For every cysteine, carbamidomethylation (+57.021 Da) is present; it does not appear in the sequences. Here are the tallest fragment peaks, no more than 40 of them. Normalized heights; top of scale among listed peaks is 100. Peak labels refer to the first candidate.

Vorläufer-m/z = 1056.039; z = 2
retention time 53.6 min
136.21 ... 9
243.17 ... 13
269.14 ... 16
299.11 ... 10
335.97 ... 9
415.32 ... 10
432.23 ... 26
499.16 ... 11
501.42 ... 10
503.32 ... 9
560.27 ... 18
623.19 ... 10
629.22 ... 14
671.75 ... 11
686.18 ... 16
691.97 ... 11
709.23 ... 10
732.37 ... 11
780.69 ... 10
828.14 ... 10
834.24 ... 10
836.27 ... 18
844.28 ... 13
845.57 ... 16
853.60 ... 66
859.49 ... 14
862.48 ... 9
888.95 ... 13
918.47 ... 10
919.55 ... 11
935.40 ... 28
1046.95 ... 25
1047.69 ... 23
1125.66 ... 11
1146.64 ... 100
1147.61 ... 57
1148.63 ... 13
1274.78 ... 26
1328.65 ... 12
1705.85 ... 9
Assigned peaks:
m/z 1146.64: y9
m/z 1274.78: y10
m/z 1705.85: y14
m/z 853.60: y14(2+)
m/z 243.17: b2
m/z 503.32: b4
m/z 560.27: b5
m/z 918.47: y7-NH3
m/z 935.40: y7 or y15(2+)
m/z 1046.95: parent-H2O(2+)
m/z 136.21: immonium Y
m/z 1147.61: y9 13C
Potential peptides:
- ELYPGNYKPNVTHYFLR 0.99
Modifications: none
Calculated mass: 2110.0636 Da
Explained intensity: 51%
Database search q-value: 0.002
Protein match: NAD-dependent protein deacetylase sirtuin-3, mitochondrial (SIRT3, Q9NTG7)
Location: 198-214
Organism: Homo sapiens
Measured neutral mass: 2110.063 Da
Residues the ladder does not order: E1-L2, N6-Y7, P9-R17

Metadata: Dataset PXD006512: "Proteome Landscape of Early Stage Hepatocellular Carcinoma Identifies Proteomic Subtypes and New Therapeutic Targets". The sample derives from Homo sapiens. The protease used was trypsin. How were the spectra acquired? On Orbitrap Fusion, using HCD. Fragment tolerance: 0.5 m/z.